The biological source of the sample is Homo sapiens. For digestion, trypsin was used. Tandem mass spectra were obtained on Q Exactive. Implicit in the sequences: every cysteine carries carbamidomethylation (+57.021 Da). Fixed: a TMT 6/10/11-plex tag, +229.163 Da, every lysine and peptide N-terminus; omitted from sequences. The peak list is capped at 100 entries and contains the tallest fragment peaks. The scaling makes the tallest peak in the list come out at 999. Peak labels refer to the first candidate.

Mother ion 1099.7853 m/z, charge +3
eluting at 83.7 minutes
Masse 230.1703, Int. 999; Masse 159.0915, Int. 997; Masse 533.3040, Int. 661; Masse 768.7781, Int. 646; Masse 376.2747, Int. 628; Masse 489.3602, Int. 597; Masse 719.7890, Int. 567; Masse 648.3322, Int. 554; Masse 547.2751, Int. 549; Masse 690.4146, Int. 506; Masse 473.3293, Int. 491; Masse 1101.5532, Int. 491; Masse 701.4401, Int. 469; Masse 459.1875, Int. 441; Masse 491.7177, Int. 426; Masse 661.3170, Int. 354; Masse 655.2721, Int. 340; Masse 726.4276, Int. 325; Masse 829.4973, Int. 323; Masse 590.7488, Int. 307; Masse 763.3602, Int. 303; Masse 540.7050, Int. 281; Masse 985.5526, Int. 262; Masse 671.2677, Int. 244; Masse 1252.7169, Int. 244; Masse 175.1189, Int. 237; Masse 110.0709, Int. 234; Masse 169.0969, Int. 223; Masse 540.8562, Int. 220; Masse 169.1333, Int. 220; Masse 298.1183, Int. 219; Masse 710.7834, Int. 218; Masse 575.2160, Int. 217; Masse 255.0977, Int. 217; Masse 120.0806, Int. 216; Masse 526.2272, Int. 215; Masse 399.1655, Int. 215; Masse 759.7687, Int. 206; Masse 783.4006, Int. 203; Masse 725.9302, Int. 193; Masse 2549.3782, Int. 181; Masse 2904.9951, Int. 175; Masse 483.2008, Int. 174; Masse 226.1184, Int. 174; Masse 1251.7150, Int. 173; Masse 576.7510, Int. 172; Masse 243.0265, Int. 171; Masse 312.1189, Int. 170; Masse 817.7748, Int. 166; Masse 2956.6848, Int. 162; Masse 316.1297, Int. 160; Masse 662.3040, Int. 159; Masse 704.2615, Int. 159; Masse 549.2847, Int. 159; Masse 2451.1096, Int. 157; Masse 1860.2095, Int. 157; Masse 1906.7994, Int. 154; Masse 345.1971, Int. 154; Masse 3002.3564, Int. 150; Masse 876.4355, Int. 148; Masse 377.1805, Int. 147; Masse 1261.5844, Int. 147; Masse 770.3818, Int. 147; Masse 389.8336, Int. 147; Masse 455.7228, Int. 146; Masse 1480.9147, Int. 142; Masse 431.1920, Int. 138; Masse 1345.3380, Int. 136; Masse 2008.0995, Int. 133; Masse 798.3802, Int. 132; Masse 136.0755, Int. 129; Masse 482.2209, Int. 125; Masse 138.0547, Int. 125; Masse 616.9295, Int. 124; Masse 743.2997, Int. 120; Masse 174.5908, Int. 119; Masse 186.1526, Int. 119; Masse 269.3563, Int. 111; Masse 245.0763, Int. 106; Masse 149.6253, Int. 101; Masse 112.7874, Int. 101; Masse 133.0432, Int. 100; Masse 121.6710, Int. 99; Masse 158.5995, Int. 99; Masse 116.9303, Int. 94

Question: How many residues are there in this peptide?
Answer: 26 residues in total.

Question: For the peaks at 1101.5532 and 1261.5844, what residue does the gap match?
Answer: The gap amounts to 160.0312; the matching residue is cysteine (C) with carbamidomethylation at residue mass 160.0306.

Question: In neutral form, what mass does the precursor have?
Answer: From (m/z − 1.00728) × 3 we get 3296.334 Da.

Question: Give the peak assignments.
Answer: 175.1189 is y1 +R, 533.3040 is y5, 648.3322 is y6 +D, 763.3602 is y7 +D, 876.4355 is y8 +L, 1101.5532 is y10 +PQ, 1261.5844 is y11 +C, 547.2751 is b3 +AMD, 661.3170 is b4 +N, 798.3802 is b5 +H, 540.7050 is b7 2+ +S[+79.9663]D, 817.7748 is b11 2+, 491.7177 is b7-H3PO4 2+, 575.2160 is b8-H3PO4 2+, 704.2615 is b10-H3PO4 2+, 768.7781 is b11-H3PO4 2+, 770.3818 is a5, 110.0709 is H immonium, 120.0806 is F immonium, 133.0432 is C(cam) immonium, 230.1703 is cleaved tag

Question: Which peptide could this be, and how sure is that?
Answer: AMDNHS[+79.9663]DS[+79.9663]EEELAAFCPQLDDSTVAR (99%)

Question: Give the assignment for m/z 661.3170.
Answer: m/z 661.3170 is b4: the first 4 residues (AMDN), charge 1+.

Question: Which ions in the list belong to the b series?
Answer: b3, b4, b5, b7 and b11.

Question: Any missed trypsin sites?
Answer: Zero missed sites.